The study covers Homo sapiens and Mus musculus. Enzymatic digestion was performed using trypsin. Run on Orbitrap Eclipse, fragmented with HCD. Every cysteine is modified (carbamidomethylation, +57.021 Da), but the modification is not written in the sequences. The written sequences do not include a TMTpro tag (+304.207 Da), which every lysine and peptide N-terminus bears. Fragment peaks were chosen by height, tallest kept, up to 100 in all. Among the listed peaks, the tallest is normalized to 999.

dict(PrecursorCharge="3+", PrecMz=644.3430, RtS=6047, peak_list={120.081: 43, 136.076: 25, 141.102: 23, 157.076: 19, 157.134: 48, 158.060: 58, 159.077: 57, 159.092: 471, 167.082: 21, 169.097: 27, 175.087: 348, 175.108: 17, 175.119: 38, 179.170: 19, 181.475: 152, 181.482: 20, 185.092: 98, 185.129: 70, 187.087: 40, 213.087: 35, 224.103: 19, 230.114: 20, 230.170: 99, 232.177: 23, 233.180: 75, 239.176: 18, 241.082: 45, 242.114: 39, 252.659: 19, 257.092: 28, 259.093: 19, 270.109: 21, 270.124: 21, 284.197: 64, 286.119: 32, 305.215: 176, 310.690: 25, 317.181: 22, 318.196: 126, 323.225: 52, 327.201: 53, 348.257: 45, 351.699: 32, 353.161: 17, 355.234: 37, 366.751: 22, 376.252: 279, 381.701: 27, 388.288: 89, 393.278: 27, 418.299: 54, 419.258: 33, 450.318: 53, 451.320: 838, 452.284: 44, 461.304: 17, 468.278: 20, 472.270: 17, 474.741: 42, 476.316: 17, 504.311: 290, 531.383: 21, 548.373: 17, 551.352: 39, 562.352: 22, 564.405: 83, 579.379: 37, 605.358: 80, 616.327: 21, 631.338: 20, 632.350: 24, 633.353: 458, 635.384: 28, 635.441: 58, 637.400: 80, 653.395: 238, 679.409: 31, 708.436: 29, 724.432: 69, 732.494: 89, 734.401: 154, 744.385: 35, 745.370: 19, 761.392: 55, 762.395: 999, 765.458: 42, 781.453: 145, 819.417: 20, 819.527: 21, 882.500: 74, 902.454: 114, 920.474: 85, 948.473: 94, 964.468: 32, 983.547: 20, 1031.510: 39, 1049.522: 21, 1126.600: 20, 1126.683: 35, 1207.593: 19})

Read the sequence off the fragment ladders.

At charge 3+, a precursor m/z of 644.3430 gives a neutral mass of 1930.007 Da.

y series | from C-terminus | start H2O + H+ (19.018):
y1 451.320: +432.302 = K(+304.21)
y? 653.395: +202.075 = a gap that may be A + M, or D + S (this step gives no order)
y? 724.432: +71.037 = A
y? 781.453: +57.021 = G
y? 882.500: +101.047 = T
y? 983.547: +101.047 = T
Step from the final y ion to the whole peptide (MH+): 947.47 = a gap, not read here

Here is the b series, read from the N-terminus and starting from a proton (1.007):
b1 376.252: +375.245 = A with the terminal +304.21
b2 504.311: +128.059 = Q
b3 633.353: +129.042 = E
b4 762.395: +129.042 = E
b5 948.473: +186.078 = W
b6 1049.522: +101.049 = T
b8 1207.593: +158.071 = a gap that may be A + S, or G + T (this step gives no order)
Delta (MH+ - H2O - last b): 705.41 = a gap, not read here

Together the steps give AQEEWTTGA[gap 202.075]K, with each open stretch written as its mass.

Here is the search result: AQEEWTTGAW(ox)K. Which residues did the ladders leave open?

W(ox) weighs 202.074, for the gap of 202.075.
Whole peptide: calculated 1930.008 Da, measured 1930.007.

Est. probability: 90%
Peak identities:
159.077 internal TG
159.092 immonium W
230.114 internal TGA
241.082 internal EE-18
259.093 internal EE
305.215 tag ion
327.201 y2^2+
348.257 a1
376.252 b1
451.320 y1
476.316 a2
504.311 b2
605.358 a3
616.327 b3-17
633.353 b3
635.384 y2-18
653.395 y2
724.432 y3
734.401 a4
744.385 b4-18
745.370 b4-17
762.395 b4
781.453 y4
882.500 y5
920.474 a5
948.473 b5
983.547 y6
1031.510 b6-18
1049.522 b6
1207.593 b8